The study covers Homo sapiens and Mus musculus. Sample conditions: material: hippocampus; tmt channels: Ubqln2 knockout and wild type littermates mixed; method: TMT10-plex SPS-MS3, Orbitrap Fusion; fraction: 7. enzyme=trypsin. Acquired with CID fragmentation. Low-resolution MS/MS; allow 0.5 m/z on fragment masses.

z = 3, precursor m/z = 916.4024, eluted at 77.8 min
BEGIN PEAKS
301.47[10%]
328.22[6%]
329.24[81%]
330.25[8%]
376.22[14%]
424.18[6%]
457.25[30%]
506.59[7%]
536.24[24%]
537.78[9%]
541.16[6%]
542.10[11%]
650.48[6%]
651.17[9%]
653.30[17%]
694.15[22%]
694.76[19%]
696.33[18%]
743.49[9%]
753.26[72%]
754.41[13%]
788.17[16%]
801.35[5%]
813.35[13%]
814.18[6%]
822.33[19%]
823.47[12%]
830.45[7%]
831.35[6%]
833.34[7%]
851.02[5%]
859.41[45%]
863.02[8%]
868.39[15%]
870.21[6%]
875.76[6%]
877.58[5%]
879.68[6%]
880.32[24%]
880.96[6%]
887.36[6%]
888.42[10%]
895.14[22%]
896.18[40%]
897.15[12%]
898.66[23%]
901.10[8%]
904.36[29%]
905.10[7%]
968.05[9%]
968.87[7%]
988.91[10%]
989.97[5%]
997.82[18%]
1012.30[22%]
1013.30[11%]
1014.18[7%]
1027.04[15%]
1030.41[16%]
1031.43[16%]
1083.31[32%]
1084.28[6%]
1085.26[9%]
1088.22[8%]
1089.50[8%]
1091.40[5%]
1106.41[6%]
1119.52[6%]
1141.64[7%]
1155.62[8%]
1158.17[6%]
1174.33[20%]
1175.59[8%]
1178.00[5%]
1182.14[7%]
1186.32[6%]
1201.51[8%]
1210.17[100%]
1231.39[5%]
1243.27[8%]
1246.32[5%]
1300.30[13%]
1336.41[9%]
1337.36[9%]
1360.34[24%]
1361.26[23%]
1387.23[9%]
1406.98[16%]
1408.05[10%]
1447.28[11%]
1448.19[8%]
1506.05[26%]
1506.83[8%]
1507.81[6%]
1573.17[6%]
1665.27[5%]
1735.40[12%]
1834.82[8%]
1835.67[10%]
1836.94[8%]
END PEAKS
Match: (tmt)-VPGGIC(cam)GC(cam)GSGESGC(cam)AVC(cam)GC(cam)C(cam)K(tmt)
Estimated probability: 0.99
PTMs: a TMT 6/10/11-plex tag on the N-terminus, carbamidomethylation on C6, carbamidomethylation on C8, carbamidomethylation on C15, carbamidomethylation on C18, carbamidomethylation on C20, carbamidomethylation on C21 and a TMT 6/10/11-plex tag on K22; Elemental formula: C101[13C]8H181N31[15N]2O37S6; Explained intensity: 57%; Bond coverage: 17 of 21; Neutral mass: 2746.185 Da
Matched peaks: 1210.17 = y21++, 329.24 = b1, 753.26 = y4, 859.41 = y14++, 896.18 = y5-NH3, 1083.31 = y7, 457.25 = y5++, 536.24 = y2, 1360.34 = b12, 1361.26 = b12 13C, 1012.30 = y6, 694.15 = y10++, 1174.33 = b10, 696.33 = y3, 997.82 = b18++, 653.30 = b5, 1030.41 = b8, 868.39 = b16++, 376.22 = y1, 1300.30 = y9, 813.35 = b6, 754.41 = y4 13C, 897.15 = y5-NH3 13C, 1013.30 = y6 13C, 542.10 = y7++, 988.91 = b18-H2O++, 1835.67 = b17 13C, 968.05 = y16++, 1387.23 = y10, 1834.82 = b17, 1243.27 = y8, 506.59 = y6++, 814.18 = b6 13C, 1186.32 = b21++, 1084.28 = y7 13C, 1106.41 = b20++, 870.21 = b7, 1231.39 = b11